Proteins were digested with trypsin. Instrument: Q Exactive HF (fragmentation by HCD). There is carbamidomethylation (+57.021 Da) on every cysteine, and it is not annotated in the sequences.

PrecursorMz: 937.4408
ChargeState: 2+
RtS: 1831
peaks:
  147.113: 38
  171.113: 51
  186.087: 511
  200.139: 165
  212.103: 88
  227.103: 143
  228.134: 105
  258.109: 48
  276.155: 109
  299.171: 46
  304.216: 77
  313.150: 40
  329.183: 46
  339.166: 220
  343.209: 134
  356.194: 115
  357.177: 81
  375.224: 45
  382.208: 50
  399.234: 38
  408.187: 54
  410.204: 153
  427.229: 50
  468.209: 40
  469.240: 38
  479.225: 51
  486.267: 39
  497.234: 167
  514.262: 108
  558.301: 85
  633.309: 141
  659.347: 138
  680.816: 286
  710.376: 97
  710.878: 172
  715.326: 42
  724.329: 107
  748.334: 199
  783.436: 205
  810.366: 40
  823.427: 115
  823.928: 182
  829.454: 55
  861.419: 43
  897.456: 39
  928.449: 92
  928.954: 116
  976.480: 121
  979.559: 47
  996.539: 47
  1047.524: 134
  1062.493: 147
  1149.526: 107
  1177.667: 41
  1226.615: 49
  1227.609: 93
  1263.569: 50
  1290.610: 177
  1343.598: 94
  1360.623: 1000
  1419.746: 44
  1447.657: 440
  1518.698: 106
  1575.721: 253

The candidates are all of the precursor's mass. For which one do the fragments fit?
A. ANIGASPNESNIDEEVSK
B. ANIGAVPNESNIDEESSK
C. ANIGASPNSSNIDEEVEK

C
The number of matched b and y ions is 14 for A, 9 for B and 20 for C.

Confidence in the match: firm
Peak annotations:
147.113 y1
171.113 internal-IG
186.087 b2
200.139 internal-NI-CO
212.103 internal-PN
228.134 internal-NI
276.155 y2
299.171 b3
313.150 internal-GASP
329.183 internal-IGAS
339.166 b4-NH3
356.194 b4
375.224 y3
399.234 a5
410.204 b5-NH3
427.229 b5
486.267 a6
497.234 b6-NH3
514.262 b6
633.309 y5
680.816 y12++
715.326 y13-H2O++
724.329 y13++
748.334 y6
861.419 y7
1062.493 y9
1149.526 y10
1263.569 y11
1343.598 y12-NH3
1360.623 y12
1447.657 y13
1518.698 y14
1575.721 y15